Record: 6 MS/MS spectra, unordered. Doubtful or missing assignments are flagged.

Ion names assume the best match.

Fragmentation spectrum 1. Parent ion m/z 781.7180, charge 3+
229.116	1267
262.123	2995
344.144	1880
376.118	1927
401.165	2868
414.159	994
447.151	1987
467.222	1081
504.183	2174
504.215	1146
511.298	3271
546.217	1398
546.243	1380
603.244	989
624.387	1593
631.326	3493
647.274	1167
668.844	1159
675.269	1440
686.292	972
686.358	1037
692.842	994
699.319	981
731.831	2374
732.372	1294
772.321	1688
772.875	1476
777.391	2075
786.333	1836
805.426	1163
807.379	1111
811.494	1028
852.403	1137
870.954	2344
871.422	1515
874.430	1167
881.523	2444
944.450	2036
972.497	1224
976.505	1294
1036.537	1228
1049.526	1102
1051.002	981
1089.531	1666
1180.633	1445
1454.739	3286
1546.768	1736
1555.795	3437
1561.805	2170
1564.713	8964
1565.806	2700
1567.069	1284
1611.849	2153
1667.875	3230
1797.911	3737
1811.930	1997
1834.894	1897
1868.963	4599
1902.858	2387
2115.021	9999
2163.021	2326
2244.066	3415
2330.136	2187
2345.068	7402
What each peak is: none made
Proposed sequence: no confident match

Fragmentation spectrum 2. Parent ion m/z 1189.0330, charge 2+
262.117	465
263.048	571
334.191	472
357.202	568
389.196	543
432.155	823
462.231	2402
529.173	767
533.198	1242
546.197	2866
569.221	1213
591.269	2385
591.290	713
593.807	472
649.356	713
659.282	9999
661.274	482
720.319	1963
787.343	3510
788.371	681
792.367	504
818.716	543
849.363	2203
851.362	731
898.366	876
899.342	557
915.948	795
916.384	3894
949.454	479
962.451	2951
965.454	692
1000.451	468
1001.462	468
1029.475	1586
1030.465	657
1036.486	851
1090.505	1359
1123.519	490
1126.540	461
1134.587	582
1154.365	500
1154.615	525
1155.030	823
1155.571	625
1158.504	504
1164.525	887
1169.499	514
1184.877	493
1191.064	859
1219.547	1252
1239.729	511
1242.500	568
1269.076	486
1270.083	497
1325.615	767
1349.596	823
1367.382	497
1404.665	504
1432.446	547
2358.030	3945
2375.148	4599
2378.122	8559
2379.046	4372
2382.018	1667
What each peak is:
462.231	y4
591.269	y5 +E
720.319	y6 +E
849.363	y7 +E
962.451	y8 +L
1090.505	y9 +Q
1219.547	y10 +E
432.155	b3 +(+27.99)-M(+15.99)QQ
546.197	b4 +N
659.282	b5 +I
787.343	b6 +Q
916.384	b7 +E
1029.475	b8 +L
1158.504	b9 +E
529.173	b4-NH3
898.366	b7-H2O
Proposed sequence: (+27.99)-M(+15.99)QQNIQELEEQLEEEESAR - 0.90
Modifications: formylation on the N-terminus and oxidation on M1; Calculated monoisotopic mass: 2376.0387 Da; Precursor mass error: +5.4 ppm; Explained intensity: 44%; Backbone bonds with an ion: 13 of 18; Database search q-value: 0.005; Order taken from the database: M1-Q3, E16-R19

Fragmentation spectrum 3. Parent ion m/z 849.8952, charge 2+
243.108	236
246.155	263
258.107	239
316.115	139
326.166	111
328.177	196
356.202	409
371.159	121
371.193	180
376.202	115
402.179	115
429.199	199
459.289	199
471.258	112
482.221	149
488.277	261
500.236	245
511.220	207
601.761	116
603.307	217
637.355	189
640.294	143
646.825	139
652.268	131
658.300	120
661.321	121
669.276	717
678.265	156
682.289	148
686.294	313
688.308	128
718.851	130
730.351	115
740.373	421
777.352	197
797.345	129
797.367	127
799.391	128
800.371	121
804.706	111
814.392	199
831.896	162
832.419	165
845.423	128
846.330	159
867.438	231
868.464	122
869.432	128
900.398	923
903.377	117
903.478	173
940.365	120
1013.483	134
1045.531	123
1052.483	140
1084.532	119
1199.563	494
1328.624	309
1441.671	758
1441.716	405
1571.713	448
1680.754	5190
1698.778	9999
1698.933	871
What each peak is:
246.155	y2 +AR
488.277	y4 +LE
603.307	y5 +D
740.373	y6 +H
900.398	y7 +C(+57.02)
1013.483	y8 +I
1199.563	y9 +E(+57.02)
1441.671	y11 +LE
258.107	b2 +QE
371.193	b3 +L
500.236	b4 +E
686.294	b5 +E(+57.02)
799.391	b6 +I
471.258	y4-NH3
777.352	y12-NH3++
482.221	b4-H2O
669.276	b5-NH3
658.300	a5
1698.778	precursor
Proposed sequence: QELEE(+57.02)IC(+57.02)HDLEAR - 0.90
Modifications: carbamidomethylation on E5 and carbamidomethylation on C7; Calculated monoisotopic mass: 1697.7679 Da; Precursor mass error: +4.7 ppm; Explained intensity: 54%; Backbone bonds with an ion: 9 of 12; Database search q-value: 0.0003; Order taken from the database: Q1-E2, L10-E11, A12-R13

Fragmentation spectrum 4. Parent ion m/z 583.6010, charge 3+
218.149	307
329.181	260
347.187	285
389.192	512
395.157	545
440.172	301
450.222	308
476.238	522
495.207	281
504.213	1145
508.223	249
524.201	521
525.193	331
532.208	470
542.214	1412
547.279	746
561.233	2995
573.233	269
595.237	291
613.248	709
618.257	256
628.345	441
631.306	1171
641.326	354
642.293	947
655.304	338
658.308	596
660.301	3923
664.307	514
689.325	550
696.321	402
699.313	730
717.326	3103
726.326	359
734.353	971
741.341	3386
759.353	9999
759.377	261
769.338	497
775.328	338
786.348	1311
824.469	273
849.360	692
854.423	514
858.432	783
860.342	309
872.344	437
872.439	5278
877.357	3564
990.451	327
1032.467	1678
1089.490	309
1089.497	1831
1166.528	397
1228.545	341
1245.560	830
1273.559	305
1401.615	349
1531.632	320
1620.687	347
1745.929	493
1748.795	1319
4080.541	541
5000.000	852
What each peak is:
218.149	y2 +AK
347.187	y3 +E
476.238	y4 +E
547.279	y5 +A
759.353	y7 +E(-18.01)T
872.439	y8 +L
1032.467	y9 +C(+57.02)
1089.490	y10 +G
1245.560	y12 +GV
1620.687	y15 +MED
389.192	b3 +KME
504.213	b4 +D
561.233	b5 +G
660.301	b6 +V
717.326	b7 +G
877.357	b8 +C(+57.02)
990.451	b9 +L
1273.559	b12 +E(-18.01)TA
1531.632	b14 +EE
329.181	y3-H2O
741.341	y7-H2O
854.423	y8-H2O
508.223	y9-NH3++
1228.545	y12-NH3
642.293	b6-H2O
699.313	b7-H2O
860.342	b8-NH3
689.325	a7
849.360	a8
1748.795	precursor
Proposed sequence: KMEDGVGC(+57.02)LE(-18.01)TAEEAK - 0.45 / KMEDGVGC(+57.02)LET(-18.01)AEEAK - 0.45
These differ only in where the modification sits.

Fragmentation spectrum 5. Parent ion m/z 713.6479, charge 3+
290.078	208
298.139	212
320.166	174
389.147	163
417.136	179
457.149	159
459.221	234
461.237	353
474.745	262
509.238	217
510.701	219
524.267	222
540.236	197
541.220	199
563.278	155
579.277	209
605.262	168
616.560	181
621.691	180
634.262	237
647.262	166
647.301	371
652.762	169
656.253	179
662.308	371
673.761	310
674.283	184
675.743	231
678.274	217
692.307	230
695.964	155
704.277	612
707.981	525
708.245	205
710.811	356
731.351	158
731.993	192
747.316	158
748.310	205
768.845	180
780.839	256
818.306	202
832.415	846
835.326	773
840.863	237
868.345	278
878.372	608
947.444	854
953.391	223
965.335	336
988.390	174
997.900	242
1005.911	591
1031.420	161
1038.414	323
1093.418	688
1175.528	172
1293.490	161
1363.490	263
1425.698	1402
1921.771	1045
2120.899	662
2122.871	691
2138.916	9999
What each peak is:
461.237	y5
647.301	y7 +AD
832.415	y9 +GK
947.444	y10 +D
840.863	y16++
1005.911	y20++
459.221	b5
835.326	b8 +C(+71.04)SD
1093.418	b10 +EE
1921.771	b19
579.277	y12-H2O++
818.306	b8-NH3
673.761	b13-H2O++
988.390	b20-NH3++
2138.916	precursor
Proposed sequence: KGTGDC(+71.04)SDEEVDGKADGADAK - 0.70

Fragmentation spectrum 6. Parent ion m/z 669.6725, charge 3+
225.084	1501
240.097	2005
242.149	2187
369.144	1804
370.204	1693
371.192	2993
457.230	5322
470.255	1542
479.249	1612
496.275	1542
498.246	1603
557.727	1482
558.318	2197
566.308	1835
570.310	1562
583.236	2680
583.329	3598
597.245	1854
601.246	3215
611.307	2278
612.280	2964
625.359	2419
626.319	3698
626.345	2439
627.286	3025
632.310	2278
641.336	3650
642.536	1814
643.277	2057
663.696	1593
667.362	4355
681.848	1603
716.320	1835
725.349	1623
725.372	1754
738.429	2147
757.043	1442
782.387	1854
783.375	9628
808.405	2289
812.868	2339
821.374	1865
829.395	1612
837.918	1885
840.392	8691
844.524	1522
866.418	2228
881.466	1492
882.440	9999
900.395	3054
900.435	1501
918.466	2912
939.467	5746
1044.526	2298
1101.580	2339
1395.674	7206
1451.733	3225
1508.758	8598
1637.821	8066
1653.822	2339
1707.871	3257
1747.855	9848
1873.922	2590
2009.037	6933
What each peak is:
612.280	y4
725.372	y5 +L
840.392	y6 +D
939.467	y7 +V
583.329	y9++ +LL
1395.674	y11 +DD
1508.758	y12 +L
1637.821	y13 +E
242.149	b2 +LQ
370.204	b3 +Q
479.249	y3-H2O
632.310	y10-NH3++
1747.855	y14-H2O
371.192	int. QEL
457.230	int. LDDL
Proposed sequence: LQQELDDLLVDLDH(+57.02)QR - 0.60 / LQQELDDLLVDLD(+57.02)HQR - 0.10
These differ only in where the modification sits.

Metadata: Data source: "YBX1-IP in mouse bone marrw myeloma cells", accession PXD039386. Organism(s): Mus musculus. Protease for the digest: trypsin. The instrument in this experiment was Q Exactive HF; ions were fragmented by CID.